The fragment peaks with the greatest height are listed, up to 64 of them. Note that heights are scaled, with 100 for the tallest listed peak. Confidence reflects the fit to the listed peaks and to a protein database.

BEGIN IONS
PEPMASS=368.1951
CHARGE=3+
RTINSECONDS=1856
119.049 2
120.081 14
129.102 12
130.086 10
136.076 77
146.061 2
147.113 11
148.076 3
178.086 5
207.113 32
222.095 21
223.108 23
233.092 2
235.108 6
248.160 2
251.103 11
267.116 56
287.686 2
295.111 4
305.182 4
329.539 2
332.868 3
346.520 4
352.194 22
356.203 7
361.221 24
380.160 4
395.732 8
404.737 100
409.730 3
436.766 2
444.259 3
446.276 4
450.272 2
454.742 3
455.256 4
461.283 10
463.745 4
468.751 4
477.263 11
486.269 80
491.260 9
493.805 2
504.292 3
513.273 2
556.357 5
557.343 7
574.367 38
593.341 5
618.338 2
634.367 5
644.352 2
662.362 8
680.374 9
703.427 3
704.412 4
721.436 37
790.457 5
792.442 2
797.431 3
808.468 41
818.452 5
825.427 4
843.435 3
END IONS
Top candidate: MYSFLRGTK
ID confidence: high
Other possibilities: none
Mods: none; Calculated monoisotopic mass: 1101.5641 Da; Error: -0.6 ppm; Explained intensity: 80%; Bonds covered: 8 of 8; Precursor neutral mass: 1101.563 Da; Residues the ladder does not order: none
Peak identities: y7(2+) (404.737); y8(2+) (486.269); imm. Y (136.076); a2 (267.116); y7 (808.468); y5 (574.367); y6 (721.436); int SF-CO (207.113); y6(2+) (361.221); int YS-CO (223.108); imm. F (120.081); y1-H2O (129.102); y8-H2O(2+) (477.263); int YS (251.103); y1 (147.113); y4 (461.283); y1-NH3 (130.086); y7-H2O(2+) (395.732); y5-NH3 (557.343); int SF (235.108); y5-H2O (556.357); y7-H2O (790.457); y3 (305.182); b2 (295.111); y6-NH3 (704.412); y6-H2O (703.427); int SFLR (504.292); y4-NH3 (444.259); y5(2+) (287.686); int YS-H2O (233.092); y2 (248.160)

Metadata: Sample details: run type: standard. Fragmentation method: HCD. The peptides are synthetic standards.